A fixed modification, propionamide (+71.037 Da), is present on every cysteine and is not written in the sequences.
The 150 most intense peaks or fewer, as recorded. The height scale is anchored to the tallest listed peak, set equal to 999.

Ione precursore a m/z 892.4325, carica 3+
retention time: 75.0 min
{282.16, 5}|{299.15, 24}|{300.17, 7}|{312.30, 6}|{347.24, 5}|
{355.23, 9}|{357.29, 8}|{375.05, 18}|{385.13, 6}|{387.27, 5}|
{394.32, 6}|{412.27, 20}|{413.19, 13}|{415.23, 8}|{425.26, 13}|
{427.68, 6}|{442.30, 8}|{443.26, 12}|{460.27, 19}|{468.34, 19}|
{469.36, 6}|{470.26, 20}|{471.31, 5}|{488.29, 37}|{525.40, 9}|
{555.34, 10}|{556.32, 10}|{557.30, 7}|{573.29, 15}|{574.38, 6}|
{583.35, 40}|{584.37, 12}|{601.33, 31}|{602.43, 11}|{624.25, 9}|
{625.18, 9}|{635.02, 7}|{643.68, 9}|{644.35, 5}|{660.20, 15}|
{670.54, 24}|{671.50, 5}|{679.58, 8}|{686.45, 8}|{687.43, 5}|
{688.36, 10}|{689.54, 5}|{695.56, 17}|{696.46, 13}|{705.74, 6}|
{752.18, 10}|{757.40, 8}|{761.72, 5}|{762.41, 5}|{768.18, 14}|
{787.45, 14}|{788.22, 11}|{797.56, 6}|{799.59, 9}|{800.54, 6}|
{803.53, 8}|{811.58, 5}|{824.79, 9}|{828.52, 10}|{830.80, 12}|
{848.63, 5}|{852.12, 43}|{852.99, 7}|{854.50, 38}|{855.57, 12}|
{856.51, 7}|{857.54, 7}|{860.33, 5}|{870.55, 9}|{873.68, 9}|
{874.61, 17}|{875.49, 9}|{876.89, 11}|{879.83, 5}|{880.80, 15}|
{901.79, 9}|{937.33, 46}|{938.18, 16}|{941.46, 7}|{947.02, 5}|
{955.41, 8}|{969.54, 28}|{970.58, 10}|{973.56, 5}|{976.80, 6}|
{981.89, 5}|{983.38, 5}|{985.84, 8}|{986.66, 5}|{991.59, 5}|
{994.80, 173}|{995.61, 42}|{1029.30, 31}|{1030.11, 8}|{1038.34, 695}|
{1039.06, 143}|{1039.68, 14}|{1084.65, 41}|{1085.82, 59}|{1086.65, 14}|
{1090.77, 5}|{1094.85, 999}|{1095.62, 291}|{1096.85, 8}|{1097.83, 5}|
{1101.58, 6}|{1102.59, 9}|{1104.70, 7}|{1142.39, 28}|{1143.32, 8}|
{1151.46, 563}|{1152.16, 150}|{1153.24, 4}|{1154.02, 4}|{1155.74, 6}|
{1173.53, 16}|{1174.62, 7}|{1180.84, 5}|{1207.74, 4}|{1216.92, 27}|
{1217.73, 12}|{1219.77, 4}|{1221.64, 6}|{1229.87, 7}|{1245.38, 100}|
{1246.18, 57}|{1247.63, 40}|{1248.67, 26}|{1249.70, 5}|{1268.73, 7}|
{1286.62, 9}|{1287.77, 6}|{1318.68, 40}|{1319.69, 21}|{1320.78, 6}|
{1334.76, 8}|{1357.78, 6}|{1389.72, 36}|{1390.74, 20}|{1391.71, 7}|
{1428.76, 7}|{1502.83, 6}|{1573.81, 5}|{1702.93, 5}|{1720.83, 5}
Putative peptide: GEGMILSDAVEAIAAYDDGTIDLHAK (0.99)
Formula: C115H183N29O42S
Mass error: -1.5 ppm
Intensity explained: 67%
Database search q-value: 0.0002
Precursor neutral mass: 2674.276 Da
Stretches of unproven order: G1-E2, A9-V10, E11-I13, G19-K26
Marked peaks: 470.26: b5-H2O | 471.31: b5-H2O iso1 | 488.29: b5 | 601.33: b6 | 602.43: b6 iso1 | 852.12: y16 2+ | 854.50: y8 | 855.57: y8 iso1 | 937.33: y18 2+ | 969.54: y9 | 970.58: y9 iso1 | 994.80: y19 2+ | 1038.34: y20 2+ | 1084.65: y10 | 1085.82: y21-H2O 2+ | 1094.85: y21 2+ | 1151.46: y22 2+ | 1152.16: b23-H2O 2+ | 1216.92: y23 2+ | 1245.38: y24 2+ | 1247.63: y11 | 1248.67: y11 iso1 | 1318.68: y12 | 1319.69: y12 iso1 | 1389.72: y13 | 1390.74: y13 iso1

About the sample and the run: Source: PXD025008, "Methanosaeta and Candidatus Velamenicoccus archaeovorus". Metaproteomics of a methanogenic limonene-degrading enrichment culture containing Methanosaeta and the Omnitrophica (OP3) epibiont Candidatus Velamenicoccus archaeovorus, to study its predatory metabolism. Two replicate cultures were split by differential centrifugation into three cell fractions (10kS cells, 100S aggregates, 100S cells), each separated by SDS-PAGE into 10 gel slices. The sample: run type: fraction series; organism: Methanosaeta and Candidatus Velamenicoccus archaeovorus (enrichment culture); material: cells; medium: methanogenic medium with limonene as carbon source; extract: 10 000 S pellet (10kS cells); fraction: gel slice 02. Proteins were proteolysed with trypsin. Mass spectrometer: LTQ Orbitrap Velos. Fragmentation method: CID. Fragment masses are of low resolution, good to about 0.5 m/z.